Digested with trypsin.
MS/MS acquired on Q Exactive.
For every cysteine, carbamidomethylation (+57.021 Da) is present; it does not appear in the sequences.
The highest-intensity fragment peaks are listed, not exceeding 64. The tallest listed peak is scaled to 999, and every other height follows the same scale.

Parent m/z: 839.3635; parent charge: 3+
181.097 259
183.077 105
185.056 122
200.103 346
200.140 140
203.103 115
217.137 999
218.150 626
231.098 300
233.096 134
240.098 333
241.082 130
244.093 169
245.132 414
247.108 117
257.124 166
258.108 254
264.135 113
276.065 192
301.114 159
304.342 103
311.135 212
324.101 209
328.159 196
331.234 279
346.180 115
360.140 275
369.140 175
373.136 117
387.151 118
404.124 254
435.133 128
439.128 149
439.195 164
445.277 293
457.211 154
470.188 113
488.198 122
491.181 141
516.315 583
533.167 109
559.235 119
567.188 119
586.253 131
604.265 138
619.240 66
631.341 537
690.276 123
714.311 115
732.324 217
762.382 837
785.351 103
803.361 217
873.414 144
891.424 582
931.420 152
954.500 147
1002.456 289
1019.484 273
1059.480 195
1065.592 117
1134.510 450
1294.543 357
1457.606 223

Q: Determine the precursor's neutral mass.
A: With 1.00728 as the proton mass, (m/z − 1.00728) × 3 = 2515.069 Da.

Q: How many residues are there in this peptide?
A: Residues: 21.

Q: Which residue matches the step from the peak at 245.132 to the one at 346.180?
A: The separation is 101.048, consistent with threonine (T) at residue mass 101.048.

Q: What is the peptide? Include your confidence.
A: IMTEEQAQQYCDQEMDANLAK
Estimated probability: 99%
Other contenders: n/a

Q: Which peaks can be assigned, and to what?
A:
int(QA) 200.103
y2-H2O 200.140
int(TE-CO) 203.103
a2 217.137
y2 218.150
int(TE) 231.098
int(MT) 233.096
int(EQ-H2O) 240.098
int(DQ) 244.093
b2 245.132
int(QQ) 257.124
int(EQ) 258.108
int(CD) 276.065
int(DAN) 301.114
int(YC) 324.101
int(QAQ) 328.159
y3 331.234
b3 346.180
int(TEE) 360.140
int(EEQ-H2O) 369.140
int(DQE) 373.136
int(EEQ) 387.151
int(CDQ) 404.124
int(YCD) 439.128
y4 445.277
b4-H2O 457.211
int(TEEQ) 488.198
int(MTEE) 491.181
y5 516.315
int(CDQE) 533.167
int(QYCD) 567.188
b5-H2O 586.253
b5 604.265
y6 631.341
b6-H2O 714.311
b6 732.324
y7 762.382
b7-H2O 785.351
b7 803.361
y8-H2O 873.414
y8 891.424
b8 931.420
y9-NH3 1002.456
y9 1019.484
b9 1059.480
y10 1134.510
y11 1294.543
y12 1457.606

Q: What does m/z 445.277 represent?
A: The peak at m/z 445.277 belongs to y4, i.e. the last 4 residues (NLAK), charge 1+.

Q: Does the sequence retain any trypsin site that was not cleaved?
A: No missed sites.